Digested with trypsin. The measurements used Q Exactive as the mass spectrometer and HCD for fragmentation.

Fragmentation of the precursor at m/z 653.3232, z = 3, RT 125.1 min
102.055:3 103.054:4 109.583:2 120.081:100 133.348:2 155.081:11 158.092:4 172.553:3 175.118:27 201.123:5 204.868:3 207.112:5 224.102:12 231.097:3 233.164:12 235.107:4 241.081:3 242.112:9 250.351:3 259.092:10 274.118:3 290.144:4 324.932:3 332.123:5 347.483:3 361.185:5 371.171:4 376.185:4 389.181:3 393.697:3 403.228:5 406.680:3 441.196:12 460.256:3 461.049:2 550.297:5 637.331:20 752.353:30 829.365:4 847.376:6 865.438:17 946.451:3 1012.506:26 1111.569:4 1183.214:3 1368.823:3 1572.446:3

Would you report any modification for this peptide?
No, none to report.

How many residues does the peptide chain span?
17 residues long.

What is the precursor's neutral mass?
1956.948 Da = 3 × (m/z − 1.00728).

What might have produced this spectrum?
{"EEVTPGSFVFLDSFIDR": "confident, 99%"}

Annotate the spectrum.
y1 = 175.118, y2 = 290.144, y3 = 403.228, y4 = 550.297, y5 = 637.331, y6 = 752.353, y7 = 865.438, y8 = 1012.506, y9 = 1111.569, b2 = 259.092, b8 = 847.376, b9 = 946.451, y1-NH3 = 158.092, b2-H2O = 241.081, b4-H2O = 441.196, b8-H2O = 829.365, a1 = 102.055, a2 = 231.097, int. PG = 155.081, int. VT = 201.123, int. SF-CO = 207.112, int. PGS-H2O = 224.102, int. SF = 235.107, int. PGS = 242.112, int. FLD = 376.185, int. PGSF = 389.181, imm(F) = 120.081

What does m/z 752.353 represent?
m/z 752.353, ion y6, the last 6 residues (DSFIDR), charge 1+.